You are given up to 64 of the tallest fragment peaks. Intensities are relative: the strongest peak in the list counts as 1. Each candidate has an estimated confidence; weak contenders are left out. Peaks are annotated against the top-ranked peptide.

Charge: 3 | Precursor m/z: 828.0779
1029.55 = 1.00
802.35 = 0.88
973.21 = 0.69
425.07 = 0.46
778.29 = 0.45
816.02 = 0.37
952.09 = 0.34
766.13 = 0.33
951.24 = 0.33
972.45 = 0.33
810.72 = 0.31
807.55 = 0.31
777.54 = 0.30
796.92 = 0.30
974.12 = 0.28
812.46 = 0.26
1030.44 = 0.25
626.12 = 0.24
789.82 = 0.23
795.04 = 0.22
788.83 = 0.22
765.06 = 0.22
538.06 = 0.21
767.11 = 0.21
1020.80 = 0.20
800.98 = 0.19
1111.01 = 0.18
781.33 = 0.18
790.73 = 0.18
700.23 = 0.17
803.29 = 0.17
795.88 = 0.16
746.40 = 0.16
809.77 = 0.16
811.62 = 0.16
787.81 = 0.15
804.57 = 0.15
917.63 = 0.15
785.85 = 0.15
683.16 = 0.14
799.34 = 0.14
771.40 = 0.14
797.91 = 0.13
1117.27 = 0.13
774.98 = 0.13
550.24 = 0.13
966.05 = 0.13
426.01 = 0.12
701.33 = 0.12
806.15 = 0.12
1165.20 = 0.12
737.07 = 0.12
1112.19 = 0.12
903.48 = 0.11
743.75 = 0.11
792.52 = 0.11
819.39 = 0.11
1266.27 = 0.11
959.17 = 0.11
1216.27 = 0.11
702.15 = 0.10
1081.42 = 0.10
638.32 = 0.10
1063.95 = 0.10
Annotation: {"y3 +YDK": 425.07, "y4 +I": 538.06, "y6 +NI": 765.06, "y7 +W": 951.24, "y10 +DAE": 1266.27, "y11++ +V": 683.16, "b6": 626.12, "b10": 1117.27, "b11 +V": 1216.27, "b14++ +DAE": 766.13, "b17++ +WNI": 973.21, "b18++ +I": 1029.55, "b19++ +Y": 1111.01, "b10-H2O++": 550.24, "y3 13C": 426.01}
First choice: LTDPAQYQSIVDAEWNIIYDK
Certainty: highly likely
Modifications: none
Formula: C113H168N26O37
Calculated monoisotopic mass: 2481.2064 Da
Precursor error: +2.2 ppm
Matched intensity: 31%
Bond coverage: 8 of 20
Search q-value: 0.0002
Observed mass: 2481.212 Da
Order not shown by the fragments: L1-Q6, Y7-I10, D12-E14, N16-I17, D20-K21

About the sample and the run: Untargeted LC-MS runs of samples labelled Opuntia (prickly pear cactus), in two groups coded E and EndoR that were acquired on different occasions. Enzyme used for proteolysis: trypsin. MS2 fragmentation method: CID. MS2 resolution: low (0.5 m/z tolerance).